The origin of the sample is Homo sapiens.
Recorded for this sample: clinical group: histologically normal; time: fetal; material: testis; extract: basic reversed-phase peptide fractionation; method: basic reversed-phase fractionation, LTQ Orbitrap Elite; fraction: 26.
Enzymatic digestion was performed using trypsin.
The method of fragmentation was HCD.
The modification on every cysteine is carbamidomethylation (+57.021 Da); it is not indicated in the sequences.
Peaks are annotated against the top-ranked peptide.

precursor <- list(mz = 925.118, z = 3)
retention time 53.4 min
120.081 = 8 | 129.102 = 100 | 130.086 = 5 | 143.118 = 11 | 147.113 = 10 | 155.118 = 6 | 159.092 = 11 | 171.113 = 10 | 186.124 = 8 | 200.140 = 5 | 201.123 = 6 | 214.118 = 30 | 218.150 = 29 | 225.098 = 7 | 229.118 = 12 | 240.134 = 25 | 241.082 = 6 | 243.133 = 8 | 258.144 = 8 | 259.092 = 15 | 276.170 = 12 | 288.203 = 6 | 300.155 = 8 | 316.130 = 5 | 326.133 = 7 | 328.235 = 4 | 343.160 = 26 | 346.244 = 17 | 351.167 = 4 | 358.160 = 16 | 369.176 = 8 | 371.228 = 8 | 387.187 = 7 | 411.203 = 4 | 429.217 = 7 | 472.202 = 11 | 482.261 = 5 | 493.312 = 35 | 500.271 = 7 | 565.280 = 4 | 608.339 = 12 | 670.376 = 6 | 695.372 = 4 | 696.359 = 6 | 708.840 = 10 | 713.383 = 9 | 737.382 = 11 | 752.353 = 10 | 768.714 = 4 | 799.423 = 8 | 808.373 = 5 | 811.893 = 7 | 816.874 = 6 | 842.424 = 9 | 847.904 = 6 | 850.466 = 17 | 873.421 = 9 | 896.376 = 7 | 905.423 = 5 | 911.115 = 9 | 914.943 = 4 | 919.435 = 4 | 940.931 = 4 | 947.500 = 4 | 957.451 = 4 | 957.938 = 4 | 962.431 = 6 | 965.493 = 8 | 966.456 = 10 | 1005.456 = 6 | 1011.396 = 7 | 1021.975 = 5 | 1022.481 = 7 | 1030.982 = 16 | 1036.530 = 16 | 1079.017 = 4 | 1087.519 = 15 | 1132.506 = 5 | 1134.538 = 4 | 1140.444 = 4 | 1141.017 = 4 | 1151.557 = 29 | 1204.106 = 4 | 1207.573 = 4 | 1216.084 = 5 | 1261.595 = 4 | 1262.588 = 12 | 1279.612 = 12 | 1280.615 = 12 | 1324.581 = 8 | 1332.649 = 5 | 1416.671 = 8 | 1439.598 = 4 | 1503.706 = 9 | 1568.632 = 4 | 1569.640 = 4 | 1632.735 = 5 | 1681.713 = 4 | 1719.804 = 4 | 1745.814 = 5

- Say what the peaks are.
  147.11,y1
218.15,y2
346.24,y3
493.31,y4
608.34,y5
737.38,y6
850.47,y7
965.49,y8
1036.53,y9
1151.56,y10
1279.61,y11
1416.67,y12
708.84,y12(2+)
1503.71,y13
752.35,y13(2+)
1632.74,y14
816.87,y14(2+)
873.42,y15(2+)
966.46,y16(2+)
1030.98,y17(2+)
1087.52,y18(2+)
1216.08,y20(2+)
1280.62,y21(2+)
214.12,b2
343.16,b3
472.20,b4
713.38,b6
842.42,b7
811.89,b13(2+)
962.43,b16(2+)
1141.02,b19(2+)
129.10,y1-H2O
130.09,y1-NH3
200.14,y2-H2O
201.12,y2-NH3
328.24,y3-H2O
1134.54,y10-NH3
1261.60,y11-H2O
1262.59,y11-NH3
957.45,y16-H2O(2+)
957.94,y16-NH3(2+)
1021.98,y17-H2O(2+)
1079.02,y18-NH3(2+)
1207.57,y20-NH3(2+)
695.37,b6-H2O
696.36,b6-NH3
1719.80,b14-H2O
1132.51,b19-NH3(2+)
186.12,a2
919.44,parent-NH3(3+)
225.10,int(SH)
229.12,int(VE)
240.13,int(EK-H2O)
241.08,int(EE-H2O)
243.13,int(IE)
258.14,int(EK)
259.09,int(EE)
276.17,int(FK)
300.16,int(ADI)
316.13,int(EW)
358.16,int(VEE)
369.18,int(EEK-H2O)
371.23,int(EKI)
387.19,int(EEK)
500.27,int(EEKI)
120.08,Imm-F
159.09,Imm-W
1022.48,y17-H2O(2+) isotope

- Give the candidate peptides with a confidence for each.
  * (carb)-AVEEKIEWLESHQDADIEDFKAK (99%)

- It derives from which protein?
  Endoplasmic reticulum chaperone BiP (HSPA5, P11021), residues 597 to 619.

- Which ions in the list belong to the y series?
  y1, y2, y3, y4, y5, y6, y7, y8, y9, y10, y11, y12, y13, y14, y15, y16, y17, y18, y20 and y21.

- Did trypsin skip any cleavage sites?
  Uncut after K5 and K21; total 2.

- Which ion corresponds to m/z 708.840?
  Ion: y12(2+). m/z: 708.840. Corresponds to the last 12 residues (HQDADIEDFKAK), charge 2+.